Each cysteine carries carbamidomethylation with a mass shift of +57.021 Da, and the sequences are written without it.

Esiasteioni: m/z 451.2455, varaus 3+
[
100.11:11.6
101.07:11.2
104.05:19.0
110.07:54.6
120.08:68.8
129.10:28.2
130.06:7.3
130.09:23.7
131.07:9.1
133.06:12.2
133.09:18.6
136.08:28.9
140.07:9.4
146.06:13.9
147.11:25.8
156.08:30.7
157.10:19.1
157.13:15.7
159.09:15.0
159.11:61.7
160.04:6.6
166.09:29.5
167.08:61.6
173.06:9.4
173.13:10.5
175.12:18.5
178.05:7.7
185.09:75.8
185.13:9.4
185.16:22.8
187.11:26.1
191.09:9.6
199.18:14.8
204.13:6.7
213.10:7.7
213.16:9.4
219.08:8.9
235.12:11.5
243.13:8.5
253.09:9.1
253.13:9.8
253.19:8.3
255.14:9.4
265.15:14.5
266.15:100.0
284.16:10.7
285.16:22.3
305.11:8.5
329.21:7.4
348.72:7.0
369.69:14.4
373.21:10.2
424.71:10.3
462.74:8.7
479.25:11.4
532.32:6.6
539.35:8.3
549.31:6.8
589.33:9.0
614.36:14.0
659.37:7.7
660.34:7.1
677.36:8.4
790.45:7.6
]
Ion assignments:
imm. H 110.07
y1-H2O 129.10
y3²⁺ 187.11
y1 147.11
y1-NH3 130.09
y6²⁺ 369.69
b6 614.36
a1 101.07
b8-H2O²⁺ 424.71
y3 373.21
y8²⁺ 462.74
Suggested sequence: QTVVSVHDLPEK (confidence 0.85); else none of these (confidence 0.15)
PTMs: none | Molecular formula: C59H98N16O20 | Calculated monoisotopic mass: 1350.7143 Da | Precursor error: +0.3 ppm | Matched intensity: 19% | Bonds covered: 4 of 11 | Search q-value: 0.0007 | Source protein: Cytoplasmic dynein 2 intermediate chain 1 (Dync2i1, Q8C761) | Location: 598-609 | Precursor neutral mass: 1350.715 Da | Order taken from the database: Q1-V4, S5-V6, H7-L9, P10-E11

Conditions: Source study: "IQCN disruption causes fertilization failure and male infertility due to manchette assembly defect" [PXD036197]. The sample was obtained from Mus musculus. The sample: strain: C57BL/6J; material: testis; time: 8 weeks of age; extract: calmodulin immunoprecipitation eluate. Protease used: trypsin. Mass spectrometer used: Q Exactive HF. Note that fragments of known charge are reported as if singly charged.